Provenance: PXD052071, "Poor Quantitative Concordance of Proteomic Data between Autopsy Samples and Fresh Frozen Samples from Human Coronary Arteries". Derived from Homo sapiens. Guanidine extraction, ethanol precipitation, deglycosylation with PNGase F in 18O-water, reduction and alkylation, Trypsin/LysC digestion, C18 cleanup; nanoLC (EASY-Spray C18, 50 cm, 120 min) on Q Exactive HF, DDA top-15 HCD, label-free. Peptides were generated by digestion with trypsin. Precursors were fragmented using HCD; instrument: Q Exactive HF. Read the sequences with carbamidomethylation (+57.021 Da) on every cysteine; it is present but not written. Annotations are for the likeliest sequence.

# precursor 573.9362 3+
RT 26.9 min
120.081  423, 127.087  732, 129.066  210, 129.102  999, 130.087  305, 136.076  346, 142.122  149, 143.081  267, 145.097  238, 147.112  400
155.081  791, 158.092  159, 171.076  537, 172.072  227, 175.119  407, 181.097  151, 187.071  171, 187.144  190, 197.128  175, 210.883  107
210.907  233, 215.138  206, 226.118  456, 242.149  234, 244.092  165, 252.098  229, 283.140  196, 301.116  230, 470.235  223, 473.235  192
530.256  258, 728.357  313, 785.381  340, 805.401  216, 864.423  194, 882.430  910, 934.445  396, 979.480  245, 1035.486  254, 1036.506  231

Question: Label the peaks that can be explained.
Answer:
y1-H2O	129.10
y10	882.43
y1	147.11
y9	785.38
y8	728.36
y1-NH3	130.09
y6	530.26
y11	979.48
y12	1036.51
b3	301.12
b2	172.07
internal GPQ	283.14
y10-H2O	864.42
y5	473.24

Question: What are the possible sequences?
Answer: NGETGPQGPPGPTGPGGDK (0.99)

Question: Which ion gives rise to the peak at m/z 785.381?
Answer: The peak at m/z 785.381 comes from y9, that is, the last 9 residues (GPTGPGGDK), charge 1+.

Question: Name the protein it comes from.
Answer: Collagen alpha-1(III) chain (COL3A1, P02461), residues 611 to 629.

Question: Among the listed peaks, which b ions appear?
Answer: b2 and b3.

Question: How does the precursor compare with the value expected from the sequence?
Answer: Calculated m/z 573.9359 implies an error of +0.5 ppm.